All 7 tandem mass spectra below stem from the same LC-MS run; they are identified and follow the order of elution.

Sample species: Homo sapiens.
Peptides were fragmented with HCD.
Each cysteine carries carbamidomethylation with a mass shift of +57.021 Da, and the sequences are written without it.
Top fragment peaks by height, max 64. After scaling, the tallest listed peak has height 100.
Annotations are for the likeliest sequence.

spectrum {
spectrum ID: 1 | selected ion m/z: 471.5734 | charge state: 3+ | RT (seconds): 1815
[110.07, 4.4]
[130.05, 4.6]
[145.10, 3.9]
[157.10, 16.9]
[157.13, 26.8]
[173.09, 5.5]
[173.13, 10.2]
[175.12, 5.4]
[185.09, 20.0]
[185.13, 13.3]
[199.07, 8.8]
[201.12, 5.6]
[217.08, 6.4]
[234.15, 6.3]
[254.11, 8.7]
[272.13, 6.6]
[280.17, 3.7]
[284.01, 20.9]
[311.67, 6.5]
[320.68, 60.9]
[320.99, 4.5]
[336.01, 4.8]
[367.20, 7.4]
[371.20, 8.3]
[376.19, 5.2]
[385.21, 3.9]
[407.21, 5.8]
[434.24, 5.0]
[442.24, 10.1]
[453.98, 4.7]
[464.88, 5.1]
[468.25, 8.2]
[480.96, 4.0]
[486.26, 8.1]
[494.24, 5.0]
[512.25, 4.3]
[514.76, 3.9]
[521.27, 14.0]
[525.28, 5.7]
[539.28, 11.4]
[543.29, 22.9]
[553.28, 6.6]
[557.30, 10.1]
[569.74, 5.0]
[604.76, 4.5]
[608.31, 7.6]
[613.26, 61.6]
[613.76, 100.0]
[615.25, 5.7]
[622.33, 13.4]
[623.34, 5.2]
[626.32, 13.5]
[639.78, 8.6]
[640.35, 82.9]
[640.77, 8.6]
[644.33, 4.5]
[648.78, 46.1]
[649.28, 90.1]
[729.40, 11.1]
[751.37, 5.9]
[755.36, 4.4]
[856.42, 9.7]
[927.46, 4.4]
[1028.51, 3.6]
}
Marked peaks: 110.07 (imm. H); 145.10 (int. TA-CO); 157.10 (a(2)); 173.09 (int. TA); 173.13 (int. SL-CO); 185.09 (b(2)); 199.07 (int. SE-H2O); 201.12 (int. SL); 217.08 (int. SE); 234.15 (y(2)); 254.11 (b(3)-H2O); 272.13 (b(3)); 311.67 (y(6)-H2O^2); 320.68 (y(6)^2); 367.20 (b(4)-H2O); 371.20 (y(3)); 376.19 (y(7)-H2O^2); 385.21 (b(4)); 407.21 (int. PTAH); 442.24 (y(4)); 468.25 (b(5)-H2O); 486.26 (b(5)); 494.24 (int. PTAHS); 514.76 (y(10)^2); 525.28 (y(5)-H2O); 539.28 (b(6)-H2O); 543.29 (y(5)); 557.30 (b(6)); 622.33 (y(6)-H2O); 626.32 (b(7)-H2O); 640.35 (y(6)); 644.33 (b(7)); 751.37 (y(7)-H2O); 755.36 (b(8)-H2O); 856.42 (y(8)); 927.46 (y(9)); 1028.51 (y(10))
First choice: SPSLTASEPTAHSK
Chance of being right: 99%
Lower-ranked matches: nothing close

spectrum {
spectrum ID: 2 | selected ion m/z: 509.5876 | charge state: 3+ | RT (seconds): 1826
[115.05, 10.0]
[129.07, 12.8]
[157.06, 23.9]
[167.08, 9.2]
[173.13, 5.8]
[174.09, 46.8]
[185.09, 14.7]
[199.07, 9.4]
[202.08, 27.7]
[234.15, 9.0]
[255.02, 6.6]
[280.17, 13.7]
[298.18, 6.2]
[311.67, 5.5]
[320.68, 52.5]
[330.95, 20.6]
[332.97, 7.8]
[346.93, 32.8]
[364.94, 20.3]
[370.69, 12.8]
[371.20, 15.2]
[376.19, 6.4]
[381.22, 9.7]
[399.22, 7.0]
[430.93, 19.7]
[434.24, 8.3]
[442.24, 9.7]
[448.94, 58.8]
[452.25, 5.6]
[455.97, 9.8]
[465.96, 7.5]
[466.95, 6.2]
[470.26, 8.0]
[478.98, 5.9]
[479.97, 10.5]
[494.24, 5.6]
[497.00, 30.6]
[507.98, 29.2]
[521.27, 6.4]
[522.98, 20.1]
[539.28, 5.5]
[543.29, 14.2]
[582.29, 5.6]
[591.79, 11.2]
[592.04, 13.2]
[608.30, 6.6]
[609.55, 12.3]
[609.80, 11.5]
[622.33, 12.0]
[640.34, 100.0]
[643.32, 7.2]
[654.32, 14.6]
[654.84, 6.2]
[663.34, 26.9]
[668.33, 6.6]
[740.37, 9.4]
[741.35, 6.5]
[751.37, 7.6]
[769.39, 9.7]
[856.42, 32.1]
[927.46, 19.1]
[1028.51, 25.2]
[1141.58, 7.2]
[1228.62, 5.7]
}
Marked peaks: 167.08 (int. SP-H2O); 174.09 (a(2)); 185.09 (int. SP); 202.08 (b(2)); 234.15 (y(2)); 280.17 (int. PSL-H2O); 298.18 (int. PSL); 311.67 (y(6)-H2O^2); 320.68 (y(6)^2); 376.19 (y(7)-H2O^2); 399.22 (int. PSLT); 442.24 (y(4)); 470.26 (int. PSLTA); 494.24 (int. PTAHS); 543.29 (y(5)); 582.29 (b(6)-H2O); 622.33 (y(6)-H2O); 640.34 (y(6)); 663.34 (y(13)^2); 751.37 (y(7)-H2O); 769.39 (y(7)); 856.42 (y(8)); 927.46 (y(9)); 1028.51 (y(10)); 1141.58 (y(11)); 1228.62 (y(12))
First choice: NSPSLTASEPTAHSK
Chance of being right: 99%
Lower-ranked matches: nothing close

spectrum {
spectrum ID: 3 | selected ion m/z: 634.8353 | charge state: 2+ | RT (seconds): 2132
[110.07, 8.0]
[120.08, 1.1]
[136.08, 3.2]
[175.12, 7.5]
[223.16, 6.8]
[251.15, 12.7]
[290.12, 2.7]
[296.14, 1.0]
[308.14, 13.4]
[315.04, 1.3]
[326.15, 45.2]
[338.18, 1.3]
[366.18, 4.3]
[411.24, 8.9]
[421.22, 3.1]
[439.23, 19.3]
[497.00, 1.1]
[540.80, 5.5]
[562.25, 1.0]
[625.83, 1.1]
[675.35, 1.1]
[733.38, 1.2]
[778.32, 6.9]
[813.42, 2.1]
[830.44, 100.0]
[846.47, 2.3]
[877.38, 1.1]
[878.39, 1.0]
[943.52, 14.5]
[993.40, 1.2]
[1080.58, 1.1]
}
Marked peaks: 110.07 (imm. H); 175.12 (y(1)); 223.16 (int. HL-CO); 251.15 (int. HL); 308.14 (b(3)-H2O); 326.15 (b(3)); 338.18 (int. SHL); 411.24 (a(4)); 421.22 (b(4)-H2O); 439.23 (b(4)); 540.80 (y(10)^2); 625.83 (prec-H2O^2); 733.38 (y(7)); 830.44 (y(8)); 943.52 (y(9)); 1080.58 (y(10))
First choice: TSHLPTSLAADR
Chance of being right: 90%
Lower-ranked matches: nothing close

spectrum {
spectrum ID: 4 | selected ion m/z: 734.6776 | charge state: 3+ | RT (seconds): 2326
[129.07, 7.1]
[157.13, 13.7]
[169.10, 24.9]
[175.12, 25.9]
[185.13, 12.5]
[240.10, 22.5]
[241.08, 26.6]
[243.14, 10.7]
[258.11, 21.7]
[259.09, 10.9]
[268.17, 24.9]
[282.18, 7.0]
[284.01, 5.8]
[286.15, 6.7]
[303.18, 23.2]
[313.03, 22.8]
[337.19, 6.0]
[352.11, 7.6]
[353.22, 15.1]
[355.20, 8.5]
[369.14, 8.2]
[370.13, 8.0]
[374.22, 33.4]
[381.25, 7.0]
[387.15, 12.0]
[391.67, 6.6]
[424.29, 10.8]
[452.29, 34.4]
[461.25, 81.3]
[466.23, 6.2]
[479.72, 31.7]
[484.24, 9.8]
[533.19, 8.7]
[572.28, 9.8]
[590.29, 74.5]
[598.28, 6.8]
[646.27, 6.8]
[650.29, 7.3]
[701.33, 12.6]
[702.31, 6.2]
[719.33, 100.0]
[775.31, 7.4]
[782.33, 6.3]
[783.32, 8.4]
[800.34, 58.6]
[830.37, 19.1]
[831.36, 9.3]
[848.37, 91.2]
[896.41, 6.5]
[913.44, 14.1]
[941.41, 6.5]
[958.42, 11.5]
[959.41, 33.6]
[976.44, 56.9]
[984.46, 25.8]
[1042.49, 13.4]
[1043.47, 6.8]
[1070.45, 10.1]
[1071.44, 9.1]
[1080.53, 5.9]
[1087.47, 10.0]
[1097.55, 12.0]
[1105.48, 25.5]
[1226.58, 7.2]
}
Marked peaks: 157.13 (a(2)); 169.10 (int. AP); 175.12 (y(1)); 185.13 (b(2)); 240.10 (int. EQ-H2O); 241.08 (int. EE-H2O); 243.14 (int. LE); 258.11 (int. EQ); 259.09 (int. EE); 268.17 (int. PAV); 282.18 (b(3)); 286.15 (y(2)-NH3); 303.18 (y(2)); 353.22 (b(4)); 355.20 (int. PAVS); 369.14 (int. EQE-H2O); 374.22 (y(3)); 387.15 (int. EQE); 424.29 (a(5)); 452.29 (b(5)); 461.25 (y(4)); 479.72 (y(8)-H2O^2); 484.24 (int. PAVSE); 572.28 (y(5)-H2O); 590.29 (y(5)); 598.28 (int. PAVSEN); 701.33 (y(6)-H2O); 702.31 (y(6)-NH3); 719.33 (y(6)); 830.37 (y(7)-H2O); 848.37 (y(7)); 958.42 (y(8)-H2O); 959.41 (y(8)-NH3); 976.44 (y(8)); 984.46 (b(10)); 1087.47 (y(9)-H2O); 1097.55 (b(11)); 1105.48 (y(9)); 1226.58 (b(12))
First choice: LAPAVSENSDLEQEEESAQR
Chance of being right: 99%
Lower-ranked matches: nothing close

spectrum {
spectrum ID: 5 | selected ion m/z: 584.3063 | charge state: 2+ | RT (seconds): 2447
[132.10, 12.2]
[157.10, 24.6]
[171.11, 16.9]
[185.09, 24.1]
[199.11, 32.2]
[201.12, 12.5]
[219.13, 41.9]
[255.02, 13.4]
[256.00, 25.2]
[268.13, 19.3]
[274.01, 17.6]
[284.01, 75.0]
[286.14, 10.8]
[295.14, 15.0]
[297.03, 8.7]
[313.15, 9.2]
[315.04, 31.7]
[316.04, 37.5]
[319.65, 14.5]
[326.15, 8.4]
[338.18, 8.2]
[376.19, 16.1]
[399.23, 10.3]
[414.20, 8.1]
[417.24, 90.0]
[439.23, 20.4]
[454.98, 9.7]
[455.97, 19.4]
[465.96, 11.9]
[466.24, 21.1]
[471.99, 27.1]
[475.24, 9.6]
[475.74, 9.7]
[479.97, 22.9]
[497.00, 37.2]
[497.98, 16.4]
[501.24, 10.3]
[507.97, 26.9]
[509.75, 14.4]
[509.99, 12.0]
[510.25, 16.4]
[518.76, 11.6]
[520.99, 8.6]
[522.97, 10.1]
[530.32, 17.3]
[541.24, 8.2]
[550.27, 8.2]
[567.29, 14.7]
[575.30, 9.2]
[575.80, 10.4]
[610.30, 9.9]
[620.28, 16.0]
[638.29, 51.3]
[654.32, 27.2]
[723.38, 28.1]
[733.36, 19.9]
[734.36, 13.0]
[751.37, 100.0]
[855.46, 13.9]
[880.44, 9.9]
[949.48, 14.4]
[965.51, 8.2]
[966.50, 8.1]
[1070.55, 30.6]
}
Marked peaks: 132.10 (y(1)); 157.10 (a(2)); 171.11 (int. PT-CO); 185.09 (b(2)); 199.11 (int. PT); 201.12 (y(2)-H2O); 219.13 (y(2)); 268.13 (int. PTS-H2O); 286.14 (int. PTS); 295.14 (b(3)-H2O); 313.15 (b(3)); 319.65 (b(6)^2); 326.15 (int. TSH); 338.18 (int. SHL); 376.19 (b(7)^2); 399.23 (y(4)-H2O); 414.20 (b(4)); 417.24 (y(4)); 439.23 (int. TSHL); 466.24 (b(9)-H2O^2); 475.24 (b(9)^2); 475.74 (b(9)^2 iso1); 509.75 (b(10)-H2O^2); 510.25 (b(10)-H2O^2 iso1); 518.76 (b(10)^2); 530.32 (y(5)); 575.30 (prec-H2O^2); 575.80 (prec-H2O^2 iso1); 610.30 (a(6)); 620.28 (b(6)-H2O); 638.29 (b(6)); 723.38 (a(7)); 733.36 (b(7)-H2O); 751.37 (b(7)); 855.46 (y(8)); 949.48 (b(9)); 965.51 (y(9)-H2O); 966.50 (y(9)-NH3); 1070.55 (y(10))
First choice: PSQTSHLPTSL
Chance of being right: 99%
Lower-ranked matches: nothing close

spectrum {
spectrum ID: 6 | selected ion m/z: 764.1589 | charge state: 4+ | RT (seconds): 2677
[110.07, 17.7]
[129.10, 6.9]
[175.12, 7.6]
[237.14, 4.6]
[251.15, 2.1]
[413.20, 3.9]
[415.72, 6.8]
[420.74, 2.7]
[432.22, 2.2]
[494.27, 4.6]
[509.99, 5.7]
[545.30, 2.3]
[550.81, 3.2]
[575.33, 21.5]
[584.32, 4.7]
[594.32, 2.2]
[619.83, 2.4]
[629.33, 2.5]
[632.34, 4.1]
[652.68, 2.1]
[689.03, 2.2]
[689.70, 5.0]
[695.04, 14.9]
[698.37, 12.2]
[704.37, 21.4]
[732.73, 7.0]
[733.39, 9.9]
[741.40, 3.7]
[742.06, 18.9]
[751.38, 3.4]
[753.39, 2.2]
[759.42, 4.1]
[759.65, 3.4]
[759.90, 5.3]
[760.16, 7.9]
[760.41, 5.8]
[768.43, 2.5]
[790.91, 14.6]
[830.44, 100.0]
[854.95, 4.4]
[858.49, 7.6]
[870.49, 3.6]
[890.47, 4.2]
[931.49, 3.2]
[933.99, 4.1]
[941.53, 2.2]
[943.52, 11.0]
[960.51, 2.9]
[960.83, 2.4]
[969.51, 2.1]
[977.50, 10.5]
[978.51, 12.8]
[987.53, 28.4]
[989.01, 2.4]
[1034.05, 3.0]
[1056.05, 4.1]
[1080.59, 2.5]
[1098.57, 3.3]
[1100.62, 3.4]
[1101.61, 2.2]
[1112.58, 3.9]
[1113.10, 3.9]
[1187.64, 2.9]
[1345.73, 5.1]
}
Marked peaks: 110.07 (imm. H); 175.12 (y(1)); 251.15 (int. HL); 413.20 (int. PSVE); 415.72 (y(8)^2); 420.74 (b(8)-H2O^2); 432.22 (y(4)); 494.27 (b(9)^2); 545.30 (y(5)); 550.81 (b(10)^2); 575.33 (b(5)); 584.32 (y(11)^2); 594.32 (b(11)^2); 629.33 (b(12)-NH3^2); 632.34 (y(6)); 689.70 (y(20)^3); 704.37 (b(20)^3); 733.39 (y(7)); 741.40 (b(7)-H2O); 742.06 (b(21)^3); 759.42 (b(7)); 759.65 (prec-H2O^4); 759.90 (prec-NH3^4); 760.16 (prec-NH3^4 iso1); 790.91 (y(15)^2); 830.44 (y(8)); 854.95 (y(16)^2); 858.49 (b(8)); 890.47 (y(17)^2); 933.99 (y(18)^2); 943.52 (y(9)); 960.51 (b(28)^3); 969.51 (b(9)-H2O); 977.50 (y(19)^2); 978.51 (b(19)-H2O^2); 987.53 (b(9)); 1034.05 (y(20)^2); 1056.05 (b(20)^2); 1080.59 (y(10)); 1098.57 (y(21)^2); 1100.62 (b(10)); 1112.58 (b(21)^2); 1187.64 (b(11)); 1345.73 (b(13))
First choice: RAFTVPSVELSSAKPSQTSHLPTSLAADR
Chance of being right: 99%
Lower-ranked matches: nothing close

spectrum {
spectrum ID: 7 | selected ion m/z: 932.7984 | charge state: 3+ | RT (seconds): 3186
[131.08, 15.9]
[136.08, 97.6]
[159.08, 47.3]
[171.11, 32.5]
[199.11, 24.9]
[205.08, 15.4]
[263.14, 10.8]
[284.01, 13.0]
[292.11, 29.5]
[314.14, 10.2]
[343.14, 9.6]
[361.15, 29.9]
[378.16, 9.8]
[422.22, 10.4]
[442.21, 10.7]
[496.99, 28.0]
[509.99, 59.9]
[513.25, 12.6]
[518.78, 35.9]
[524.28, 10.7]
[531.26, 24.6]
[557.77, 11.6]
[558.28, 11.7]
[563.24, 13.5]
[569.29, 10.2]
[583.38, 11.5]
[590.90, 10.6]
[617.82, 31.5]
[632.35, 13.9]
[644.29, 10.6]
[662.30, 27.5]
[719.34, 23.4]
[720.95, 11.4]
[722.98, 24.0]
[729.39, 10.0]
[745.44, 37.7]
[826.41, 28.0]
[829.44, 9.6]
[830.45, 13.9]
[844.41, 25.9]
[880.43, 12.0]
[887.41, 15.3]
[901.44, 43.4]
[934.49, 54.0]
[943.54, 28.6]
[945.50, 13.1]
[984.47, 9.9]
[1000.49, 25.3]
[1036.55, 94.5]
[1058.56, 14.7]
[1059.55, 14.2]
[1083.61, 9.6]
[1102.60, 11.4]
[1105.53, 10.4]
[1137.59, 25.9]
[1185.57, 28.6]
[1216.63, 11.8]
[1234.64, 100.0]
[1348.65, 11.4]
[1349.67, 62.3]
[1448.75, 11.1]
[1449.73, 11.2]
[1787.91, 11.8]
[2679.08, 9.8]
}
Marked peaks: 131.08 (int. AS-CO); 136.08 (imm. Y); 159.08 (int. AS); 171.11 (b(2)); 199.11 (int. PT); 205.08 (y(2)); 263.14 (int. YV); 292.11 (y(3)); 314.14 (int. DPT); 361.15 (int. ASMA); 378.16 (int. YVD); 422.22 (int. ANHV); 442.21 (b(5)-H2O); 513.25 (b(6)-H2O); 518.78 (y(10)^2); 531.26 (b(6)); 569.29 (y(11)^2); 617.82 (y(12)^2); 632.35 (int. PIANHV); 644.29 (b(7)-H2O); 662.30 (b(7)); 826.41 (y(8)); 887.41 (b(10)); 1000.49 (b(11)); 1036.55 (y(10)); 1059.55 (y(22)-NH3^2); 1137.59 (y(11)); 1185.57 (b(14)); 1216.63 (y(12)-H2O); 1234.64 (y(12)); 1348.65 (b(15)); 1349.67 (y(13)); 1448.75 (y(14))
First choice: VASMAAMGPALGGAYVDPTPIANHVISAD
Chance of being right: 99%
Lower-ranked matches: nothing close